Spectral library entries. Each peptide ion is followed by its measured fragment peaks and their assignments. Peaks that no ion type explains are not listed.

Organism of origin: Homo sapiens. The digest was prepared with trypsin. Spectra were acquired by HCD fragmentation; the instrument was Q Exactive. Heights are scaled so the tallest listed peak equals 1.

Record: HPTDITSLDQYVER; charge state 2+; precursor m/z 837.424
136.077=0.06 [imm Y],
175.121=0.08 [y1],
235.122=1.00 [b2],
314.137=0.08 [int PTD],
677.346=0.18 [y5-NH3],
694.361=0.14 [y5],
768.894=0.10 [y13^2],
809.384=0.05 [y6],
828.407=0.56 [prec-H2O^2],
962.451=0.03 [b9-H2O],
1009.504=0.09 [y8],
1110.554=0.17 [y9],
1223.642=0.10 [y10],
1338.675=0.10 [y11],
1421.678=0.26 [y12-H2O],
1439.690=0.27 [y12],
1536.739=0.13 [y13]
ID confidence: 0.99

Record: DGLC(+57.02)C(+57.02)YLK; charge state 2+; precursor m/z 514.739
84.082=0.13 [imm K-NH3],
86.097=1.00 [imm L/I],
88.040=0.08 [a1],
129.104=0.18 [y1-H2O],
130.088=0.12 [y1-NH3],
133.045=0.07 [imm C(cam)],
136.077=0.13 [imm Y],
147.115=0.24 [y1],
260.201=0.13 [y2],
484.133=0.05 [int C(+57.02)C(+57.02)Y],
583.299=0.07 [y4],
743.331=0.19 [y5]
ID confidence: 0.98

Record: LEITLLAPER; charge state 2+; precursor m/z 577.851
84.045=0.05 [imm E-H2O],
86.097=1.00 [imm L/I],
102.056=0.09 [imm E],
175.120=0.11 [y1],
215.143=0.11 [a2],
243.137=0.13 [b2],
472.249=0.06 [y4],
585.341=0.09 [y5],
698.416=0.06 [y6],
799.479=0.09 [y7],
912.555=0.06 [y8]
ID confidence: 0.99

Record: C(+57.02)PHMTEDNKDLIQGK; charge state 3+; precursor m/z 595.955
129.104=1.00 [y1-H2O],
147.114=0.25 [y1],
204.137=0.42 [y2],
315.172=0.24 [y3-NH3],
332.196=0.26 [y3],
458.276=0.28 [y8^2],
510.263=0.43 [y13^3],
558.369=0.23 [y5],
590.286=0.22 [prec-NH3^3],
673.399=0.66 [y6],
696.356=0.22 [y12^2],
764.891=0.19 [y13^2]
ID confidence: 0.99